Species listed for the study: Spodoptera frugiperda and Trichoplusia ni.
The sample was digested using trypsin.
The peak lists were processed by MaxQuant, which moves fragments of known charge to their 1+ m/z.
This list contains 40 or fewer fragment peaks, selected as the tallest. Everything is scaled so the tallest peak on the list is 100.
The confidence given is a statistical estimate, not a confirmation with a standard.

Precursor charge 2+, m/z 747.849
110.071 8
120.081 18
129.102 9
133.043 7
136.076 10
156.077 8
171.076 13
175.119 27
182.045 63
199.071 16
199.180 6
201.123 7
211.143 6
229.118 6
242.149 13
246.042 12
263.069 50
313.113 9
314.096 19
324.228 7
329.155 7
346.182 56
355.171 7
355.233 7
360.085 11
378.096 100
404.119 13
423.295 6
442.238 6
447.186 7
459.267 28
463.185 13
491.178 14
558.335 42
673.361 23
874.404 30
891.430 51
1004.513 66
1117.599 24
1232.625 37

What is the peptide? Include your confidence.
DM(ox)DLLW(diox)DVIGNR
Probability: 90%
Could also be: none

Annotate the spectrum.
y(1) at 175.119 | y(3) at 346.182 | y(4) at 459.267 | y(5) at 558.335 | y(6) at 673.361 | y(7) at 891.430 | y(8) at 1004.513 | y(9) at 1117.599 | y(10) at 1232.625 | b(2) at 263.069 | b(3) at 378.096 | b(4) at 491.178 | y(3)-17 at 329.155 | y(4)-17 at 442.238 | y(7)-17 at 874.404 | b(2)-64 at 199.071 | b(3)-64 at 314.096 | b(3)-18 at 360.085 | a(4) at 463.185 | int DL-28 at 201.123 | int DL at 229.118 | int LW(diox)D at 447.186

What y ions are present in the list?
y1, y3, y4, y5, y6, y7, y8, y9 and y10.

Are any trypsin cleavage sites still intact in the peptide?
There are none.

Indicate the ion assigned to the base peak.
The identity of the m/z 378.096 peak is b(3): the first 3 residues (DMD), charge 1+.